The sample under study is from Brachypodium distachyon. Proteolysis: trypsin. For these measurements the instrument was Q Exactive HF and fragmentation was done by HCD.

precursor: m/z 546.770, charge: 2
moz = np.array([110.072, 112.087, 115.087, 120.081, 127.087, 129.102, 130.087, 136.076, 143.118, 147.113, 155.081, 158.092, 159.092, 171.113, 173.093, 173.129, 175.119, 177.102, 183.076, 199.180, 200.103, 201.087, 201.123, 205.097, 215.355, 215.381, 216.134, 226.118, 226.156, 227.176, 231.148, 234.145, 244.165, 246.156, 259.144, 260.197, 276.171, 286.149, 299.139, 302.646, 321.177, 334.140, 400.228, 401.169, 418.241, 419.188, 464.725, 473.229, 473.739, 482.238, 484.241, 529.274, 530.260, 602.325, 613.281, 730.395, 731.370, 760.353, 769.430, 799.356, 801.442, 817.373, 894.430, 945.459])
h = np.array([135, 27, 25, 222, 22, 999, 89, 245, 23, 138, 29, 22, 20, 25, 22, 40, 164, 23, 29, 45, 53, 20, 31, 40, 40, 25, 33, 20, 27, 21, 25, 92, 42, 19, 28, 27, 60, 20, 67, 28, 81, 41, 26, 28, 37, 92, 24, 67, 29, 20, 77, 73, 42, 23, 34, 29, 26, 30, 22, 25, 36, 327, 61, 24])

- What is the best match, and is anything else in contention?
  FKGFEYSSK
Confidence: probable, 90%

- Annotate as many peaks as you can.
  - 147.113: y(1)
- 234.145: y(2)
- 321.177: y(3)
- 484.241: y(4)
- 613.281: y(5)
- 760.353: y(6)
- 817.373: y(7)
- 945.459: y(8)
- 276.171: b(2)
- 129.102: y(1)-H2O
- 130.087: y(1)-NH3
- 216.134: y(2)-H2O
- 799.356: y(7)-H2O
- 464.725: y(8)-NH3++
- 259.144: b(2)-NH3
- 334.140: internal-GFE
- 120.081: imm F
- 136.076: imm Y

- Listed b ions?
  b2.

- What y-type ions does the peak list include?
  y1, y2, y3, y4, y5, y6, y7 and y8.